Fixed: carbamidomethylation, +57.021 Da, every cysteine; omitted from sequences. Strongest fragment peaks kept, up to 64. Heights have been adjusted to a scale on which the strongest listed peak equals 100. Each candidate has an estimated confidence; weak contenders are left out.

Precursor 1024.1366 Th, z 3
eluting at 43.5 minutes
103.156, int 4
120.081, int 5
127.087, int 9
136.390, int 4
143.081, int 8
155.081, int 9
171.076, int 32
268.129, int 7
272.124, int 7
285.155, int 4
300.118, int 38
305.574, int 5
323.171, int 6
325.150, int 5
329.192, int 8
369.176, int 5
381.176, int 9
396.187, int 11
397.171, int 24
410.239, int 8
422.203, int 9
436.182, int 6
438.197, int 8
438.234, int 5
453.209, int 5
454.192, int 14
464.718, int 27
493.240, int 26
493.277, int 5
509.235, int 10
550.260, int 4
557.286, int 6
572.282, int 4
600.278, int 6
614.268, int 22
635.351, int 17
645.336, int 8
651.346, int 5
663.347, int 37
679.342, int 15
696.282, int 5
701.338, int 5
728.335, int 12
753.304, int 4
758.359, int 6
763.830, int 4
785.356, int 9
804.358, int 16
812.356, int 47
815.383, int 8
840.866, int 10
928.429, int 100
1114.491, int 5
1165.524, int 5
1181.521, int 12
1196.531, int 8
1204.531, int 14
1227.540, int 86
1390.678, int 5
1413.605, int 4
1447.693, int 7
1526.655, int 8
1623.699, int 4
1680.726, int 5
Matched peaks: 329.192 is y3 +GPR, 557.286 is y5 +PM, 701.338 is y7 +SG, 758.359 is y8 +G, 815.383 is y9 +G, 928.429 is y10 +P(ox), 464.718 is y10^2+, 1114.491 is y12 +GE, 1227.540 is y13 +P(ox), 614.268 is y13^2+, 1413.605 is y15 +GE, 1526.655 is y16 +P(ox), 763.830 is y16^2+, 1623.699 is y17 +P, 812.356 is y17^2+, 1680.726 is y18 +G, 840.866 is y18^2+, 1204.531 is y25^2+, 438.234 is b5, 663.347 is b8 +PGA, 1390.678 is b15, 1447.693 is b16 +G, 323.171 is b4-18, 645.336 is b8-18, 410.239 is a5, 635.351 is a8, 127.087 is internal GP-28, 143.081 is internal P(ox)G-28, 155.081 is internal GP, 171.076 is internal P(ox)G, 268.129 is internal P(ox)GP, 300.118 is internal P(ox)GE, 325.150 is internal GPP(ox)G, 396.187 is internal P(ox)GPQ, 397.171 is internal PP(ox)GE, 422.203 is internal P(ox)GPPG, 453.209 is internal P(ox)GPQG, 493.240 is internal P(ox)GPPGA, 600.278 is internal P(ox)GPQGF, 120.081 is imm(F)
Hits:
#1 GLP(ox)GPPGAP(ox)GPQGFQGPP(ox)GEP(ox)GEP(ox)GGSGPMGPR (0.35)
Precursor neutral mass: 3069.388 Da

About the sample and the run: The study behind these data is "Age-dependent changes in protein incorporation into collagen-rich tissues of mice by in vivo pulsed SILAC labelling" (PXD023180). Organism of origin: Mus musculus. Male mice were fed a heavy-lysine SILAC diet for 3-week pulses at different ages (weaning to 7 weeks, with or without a 3-week light chase; 12–15 weeks; 42–45 weeks). The study measured new protein incorporation into cartilage, bone, skin and plasma to follow proteome turnover during skeletal growth and ageing. The sample: treatment: pulsed SILAC heavy lysine diet. The peptides come from proteins digested with trypsin. The peptide ions were fragmented by HCD.